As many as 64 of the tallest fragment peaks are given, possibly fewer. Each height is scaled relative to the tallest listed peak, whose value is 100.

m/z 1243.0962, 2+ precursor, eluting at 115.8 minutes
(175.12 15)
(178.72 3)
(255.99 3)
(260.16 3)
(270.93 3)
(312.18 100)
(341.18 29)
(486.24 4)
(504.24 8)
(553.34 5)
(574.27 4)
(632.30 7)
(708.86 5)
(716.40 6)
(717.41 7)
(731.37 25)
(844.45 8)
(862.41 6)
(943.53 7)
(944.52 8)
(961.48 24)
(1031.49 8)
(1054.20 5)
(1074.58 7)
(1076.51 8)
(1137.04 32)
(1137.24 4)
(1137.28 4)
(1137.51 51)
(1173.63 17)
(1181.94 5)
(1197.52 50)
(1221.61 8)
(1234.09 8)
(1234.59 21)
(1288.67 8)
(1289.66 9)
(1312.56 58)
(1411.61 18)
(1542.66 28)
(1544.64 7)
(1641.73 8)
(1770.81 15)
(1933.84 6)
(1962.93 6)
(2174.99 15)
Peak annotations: y1 at 175.12, y2 at 312.18, internal PDK at 341.18, internal PDKY at 504.24, b5 at 553.34, y4 at 574.27, internal PDKYQ at 632.30, b6 at 716.40, internal PDKYQV at 731.37, b7 at 844.45, b8 at 943.53, b8 M+1 at 944.52, b9 at 1074.58, y19++ at 1137.04, b10 at 1173.63, y10 at 1197.52, p-H2O++ at 1234.09, p-NH3++ at 1234.59, b11 at 1288.67, b11 M+1 at 1289.66, y11 at 1312.56, y12 at 1411.61, y13 at 1542.66, y14 at 1641.73
Interpretation: VLPDKYQVMVN[Deamidated]GQSSYTFDHR, very high, 99%
Molecular formula: C110H165N29O35S
Calculated mass: 2484.1744 Da
Mass error: +1.4 ppm
Share of listed intensity explained: 71%

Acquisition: Sample from Homo sapiens. The data were collected using HCD fragmentation.